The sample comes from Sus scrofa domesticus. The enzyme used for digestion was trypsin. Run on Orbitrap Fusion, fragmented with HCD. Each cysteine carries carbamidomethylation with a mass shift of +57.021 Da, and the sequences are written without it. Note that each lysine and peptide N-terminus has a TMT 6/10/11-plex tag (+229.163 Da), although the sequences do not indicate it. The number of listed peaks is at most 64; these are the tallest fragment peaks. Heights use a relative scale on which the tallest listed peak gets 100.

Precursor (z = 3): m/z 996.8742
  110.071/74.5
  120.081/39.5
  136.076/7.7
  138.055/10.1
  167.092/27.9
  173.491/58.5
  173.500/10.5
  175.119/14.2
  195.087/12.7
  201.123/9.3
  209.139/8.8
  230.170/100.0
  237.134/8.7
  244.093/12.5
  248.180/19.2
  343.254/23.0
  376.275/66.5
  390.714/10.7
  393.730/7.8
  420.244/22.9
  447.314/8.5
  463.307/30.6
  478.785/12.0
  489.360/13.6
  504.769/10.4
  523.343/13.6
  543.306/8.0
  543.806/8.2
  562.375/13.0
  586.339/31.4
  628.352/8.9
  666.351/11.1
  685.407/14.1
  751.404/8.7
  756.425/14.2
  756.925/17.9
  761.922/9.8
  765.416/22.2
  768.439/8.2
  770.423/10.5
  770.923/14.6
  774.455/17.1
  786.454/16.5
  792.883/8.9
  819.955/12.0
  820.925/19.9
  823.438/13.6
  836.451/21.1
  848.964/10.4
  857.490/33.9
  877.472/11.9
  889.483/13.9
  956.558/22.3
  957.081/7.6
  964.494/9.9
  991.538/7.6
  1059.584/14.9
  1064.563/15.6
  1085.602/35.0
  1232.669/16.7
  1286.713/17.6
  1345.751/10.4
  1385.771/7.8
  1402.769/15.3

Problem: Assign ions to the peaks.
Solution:
* 376.275 = y1
* 463.307 = y2
* 562.375 = y3
* 343.254 = b1
* 586.339 = b4
* 685.407 = b5
* 786.454 = b6
* 857.490 = b7
* 956.558 = b8
* 1085.602 = b9
* 1232.669 = b10
* 1345.751 = b11
* 1402.769 = b12
* 770.423 = b13(2+)
* 819.955 = b14(2+)
* 774.455 = y5-CH4SO
* 889.483 = y6-CH4SO
* 1059.584 = y8-CH4SO
* 1286.713 = y11-CH4SO
* 768.439 = b6-H2O
* 244.093 = GAD internal
* 110.071 = immonium H
* 120.081 = immonium F
* 230.170 = cleaved tag
* 770.923 = b13(2+) 13C

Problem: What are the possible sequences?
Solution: LGADVTAVEFLGHVGGIGIDM(+15.99)EVSK
Confidence: 99%

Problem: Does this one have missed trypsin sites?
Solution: There are none.

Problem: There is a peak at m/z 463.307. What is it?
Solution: m/z 463.307 is y2: the last 2 residues (SK), charge 1+.

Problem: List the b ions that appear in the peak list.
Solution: b1, b4, b5, b6, b7, b8, b9, b10, b11, b12, b13 and b14.